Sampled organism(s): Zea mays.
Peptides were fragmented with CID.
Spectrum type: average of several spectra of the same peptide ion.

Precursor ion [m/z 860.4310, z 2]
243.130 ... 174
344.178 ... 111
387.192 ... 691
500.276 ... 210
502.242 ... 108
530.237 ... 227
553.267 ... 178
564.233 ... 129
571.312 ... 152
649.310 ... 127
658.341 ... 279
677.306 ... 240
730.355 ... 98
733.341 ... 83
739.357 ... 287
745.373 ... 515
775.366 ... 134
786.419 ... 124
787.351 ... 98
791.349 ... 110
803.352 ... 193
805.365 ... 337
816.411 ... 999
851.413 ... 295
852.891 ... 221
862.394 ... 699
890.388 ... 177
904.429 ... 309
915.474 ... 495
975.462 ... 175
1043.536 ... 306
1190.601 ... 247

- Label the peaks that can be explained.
  y3 at 387.192, y4 at 500.276, y5 at 571.312, y6 at 658.341, y7 at 745.373, y8 at 816.411, y9 at 915.474, y10 at 1043.536, y11 at 1190.601, y14^2 at 739.357, b2 at 243.130, b3 at 344.178, b5 at 530.237, b6 at 677.306, b7 at 805.365, b8 at 904.429, b9 at 975.462, y14-H2O^2 at 730.355, b7-H2O at 787.351, a5 at 502.242, a6 at 649.310, parent-H2O^2 at 851.413

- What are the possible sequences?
  IETGEFQVASSALPDR
How sure: almost certain, 99%